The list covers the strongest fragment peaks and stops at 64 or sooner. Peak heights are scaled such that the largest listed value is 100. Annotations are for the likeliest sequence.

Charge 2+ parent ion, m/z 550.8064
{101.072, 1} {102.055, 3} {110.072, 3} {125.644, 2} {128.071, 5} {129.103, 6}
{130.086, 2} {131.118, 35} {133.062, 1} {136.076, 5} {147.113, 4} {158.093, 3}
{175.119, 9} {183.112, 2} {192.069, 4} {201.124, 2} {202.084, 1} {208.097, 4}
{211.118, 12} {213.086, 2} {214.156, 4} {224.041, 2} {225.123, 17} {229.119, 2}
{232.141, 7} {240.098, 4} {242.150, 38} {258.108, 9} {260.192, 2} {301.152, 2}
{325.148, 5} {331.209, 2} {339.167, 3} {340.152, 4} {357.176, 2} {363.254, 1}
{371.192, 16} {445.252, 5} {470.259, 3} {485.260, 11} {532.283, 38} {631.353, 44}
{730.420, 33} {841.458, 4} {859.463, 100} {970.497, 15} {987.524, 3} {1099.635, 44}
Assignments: Imm-Q 101.072, Imm-E 102.055, y1-17 158.093, y1 175.119, int(EV-28) 201.124, int(SN) 202.084, a2 214.156, b2-17 225.123, int(EV) 229.119, y2 232.141, int(QE-18) 240.098, b2 242.150, int(QE) 258.108, int(VSN) 301.152, y3 331.209, int(QEV-18) 339.167, int(QEV) 357.176, b3 371.192, y4 445.252, b4 470.259, y9-18^2 485.260, y5 532.283, y6 631.353, y7 730.420, y8-18 841.458, y8 859.463, y9-17 970.497, y9 987.524
Candidate peptides:
1. IQEVVSNVGR - 99%
Calculated mass: 1099.5986 Da
Share of listed intensity explained: 72%
Bond coverage: 9 of 9
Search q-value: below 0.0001
Source protein: ATP synthase gamma chain (atpG, P37810)
Residues: 49-58

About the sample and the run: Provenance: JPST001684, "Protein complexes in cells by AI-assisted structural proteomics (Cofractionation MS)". Species sampled: Bacillus subtilis subsp. subtilis str. 168. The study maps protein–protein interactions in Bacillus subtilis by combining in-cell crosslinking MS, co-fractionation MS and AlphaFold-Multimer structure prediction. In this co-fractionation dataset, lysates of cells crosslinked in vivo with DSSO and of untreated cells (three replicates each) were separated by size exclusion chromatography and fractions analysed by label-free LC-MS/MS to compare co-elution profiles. The sample: strain: 168. For digestion, trypsin was used. MS used: Q Exactive.